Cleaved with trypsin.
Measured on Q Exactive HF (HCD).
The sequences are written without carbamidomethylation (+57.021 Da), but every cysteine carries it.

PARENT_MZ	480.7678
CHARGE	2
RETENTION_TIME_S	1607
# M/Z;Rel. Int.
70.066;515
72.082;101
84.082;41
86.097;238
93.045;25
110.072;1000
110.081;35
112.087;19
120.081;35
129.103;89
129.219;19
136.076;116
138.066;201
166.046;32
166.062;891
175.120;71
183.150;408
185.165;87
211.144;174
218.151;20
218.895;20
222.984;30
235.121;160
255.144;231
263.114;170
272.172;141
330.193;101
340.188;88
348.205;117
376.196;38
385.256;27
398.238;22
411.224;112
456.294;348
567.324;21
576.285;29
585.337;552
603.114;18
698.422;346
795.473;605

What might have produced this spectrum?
{"[Formyl]-HPLEALPR": 0.90}

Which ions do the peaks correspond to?
y1+ = 175.120; y2+ = 272.172; y3+ = 385.256; y4+ = 456.294; y5+ = 585.337; y6+ = 698.422; y7+ = 795.473; y7++ = 398.238; b1+ = 166.062; b2+ = 263.114; b3+ = 376.196; b5+ = 576.285; y2-NH3+ = 255.144; y5-H2O+ = 567.324; a1+ = 138.066; a2+ = 235.121; a3+ = 348.205; int(PL-CO) = 183.150; int(PL) = 211.144; int(PLE) = 340.188; int(PLEA) = 411.224; Imm-P = 70.066; Imm-L/I = 86.097; Imm-H = 110.072; Imm-R-NH3 = 112.087

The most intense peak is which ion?
Peak m/z 110.072 -> Imm-H: the immonium ion of histidine.